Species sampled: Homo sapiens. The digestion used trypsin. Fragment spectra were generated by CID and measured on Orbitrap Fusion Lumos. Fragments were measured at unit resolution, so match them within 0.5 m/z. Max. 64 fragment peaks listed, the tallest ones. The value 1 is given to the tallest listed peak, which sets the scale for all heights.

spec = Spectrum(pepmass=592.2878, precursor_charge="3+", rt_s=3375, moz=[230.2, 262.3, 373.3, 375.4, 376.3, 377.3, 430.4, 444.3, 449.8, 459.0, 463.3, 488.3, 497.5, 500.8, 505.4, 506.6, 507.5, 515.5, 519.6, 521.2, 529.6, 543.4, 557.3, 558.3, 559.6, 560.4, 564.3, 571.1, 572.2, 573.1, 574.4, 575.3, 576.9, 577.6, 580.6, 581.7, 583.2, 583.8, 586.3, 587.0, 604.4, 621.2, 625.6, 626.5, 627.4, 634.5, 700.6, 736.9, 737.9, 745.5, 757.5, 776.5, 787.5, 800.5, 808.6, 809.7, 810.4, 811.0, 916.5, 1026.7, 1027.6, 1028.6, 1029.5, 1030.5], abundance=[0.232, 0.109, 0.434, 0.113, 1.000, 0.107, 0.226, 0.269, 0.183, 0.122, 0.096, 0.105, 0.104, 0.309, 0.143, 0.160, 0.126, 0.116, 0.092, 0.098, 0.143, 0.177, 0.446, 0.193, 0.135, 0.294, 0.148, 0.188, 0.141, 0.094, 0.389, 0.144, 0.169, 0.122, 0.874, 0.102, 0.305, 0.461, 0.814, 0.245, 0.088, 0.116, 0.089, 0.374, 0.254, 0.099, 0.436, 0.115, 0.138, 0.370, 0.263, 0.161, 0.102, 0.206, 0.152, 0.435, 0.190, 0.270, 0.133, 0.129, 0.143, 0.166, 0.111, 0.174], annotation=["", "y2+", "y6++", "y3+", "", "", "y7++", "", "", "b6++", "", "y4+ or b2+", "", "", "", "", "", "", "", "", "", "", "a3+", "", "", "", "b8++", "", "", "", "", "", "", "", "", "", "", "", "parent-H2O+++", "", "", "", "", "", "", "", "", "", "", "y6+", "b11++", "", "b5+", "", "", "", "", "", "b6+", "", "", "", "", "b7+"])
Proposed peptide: (tmt)-EEPDSENPC(cam)LISR - confident, 98%
Calculated monoisotopic mass: 1773.8406 Da
Explained intensity: 25%
Backbone bonds with an ion: 6 of 12
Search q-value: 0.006
Protein: E3 ubiquitin-protein ligase UBR1 (UBR1, Q8IWV7)
Measured neutral mass: 1773.842 Da
Order not shown by the fragments: E1-S5, C9-L10, S12-R13